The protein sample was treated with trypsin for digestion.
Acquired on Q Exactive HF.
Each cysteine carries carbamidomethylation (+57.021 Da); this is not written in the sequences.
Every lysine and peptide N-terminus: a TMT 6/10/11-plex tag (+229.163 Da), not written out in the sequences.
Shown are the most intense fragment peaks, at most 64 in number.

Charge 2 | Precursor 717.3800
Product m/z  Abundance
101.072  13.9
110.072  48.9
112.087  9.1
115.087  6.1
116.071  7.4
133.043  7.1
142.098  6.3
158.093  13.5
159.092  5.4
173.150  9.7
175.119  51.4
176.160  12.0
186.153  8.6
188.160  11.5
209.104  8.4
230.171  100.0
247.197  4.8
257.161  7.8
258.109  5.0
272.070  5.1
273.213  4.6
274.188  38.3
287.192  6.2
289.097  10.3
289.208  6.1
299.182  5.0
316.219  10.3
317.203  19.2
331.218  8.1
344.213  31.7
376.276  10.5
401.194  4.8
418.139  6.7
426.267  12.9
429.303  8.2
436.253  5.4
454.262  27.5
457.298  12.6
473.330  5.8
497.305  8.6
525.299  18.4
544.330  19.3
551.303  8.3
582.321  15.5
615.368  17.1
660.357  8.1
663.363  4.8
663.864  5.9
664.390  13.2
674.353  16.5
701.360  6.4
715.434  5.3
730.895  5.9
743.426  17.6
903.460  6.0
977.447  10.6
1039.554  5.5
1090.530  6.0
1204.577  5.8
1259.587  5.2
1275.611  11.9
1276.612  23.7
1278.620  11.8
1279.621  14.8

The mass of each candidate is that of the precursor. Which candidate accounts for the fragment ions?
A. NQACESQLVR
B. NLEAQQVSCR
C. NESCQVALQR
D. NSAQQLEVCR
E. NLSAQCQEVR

Option E. Matched ions (b and y): 4 for A, 5 for B, 3 for C, 3 for D and 10 for E.

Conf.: fairly high, 90%
Fragment ions: 175.12 y1; 274.19 y2; 977.45 y8; 1090.53 y9; 344.21 b1; 457.30 b2; 544.33 b3; 615.37 b4; 743.43 b5; 903.46 b6; 158.09 y1-NH3; 257.16 y2-NH3; 316.22 a1; 429.30 a2; 715.43 a5; 418.14 CQE internal; 101.07 immonium Q; 112.09 immonium R-NH3; 133.04 immonium C(cam); 230.17 cleaved tag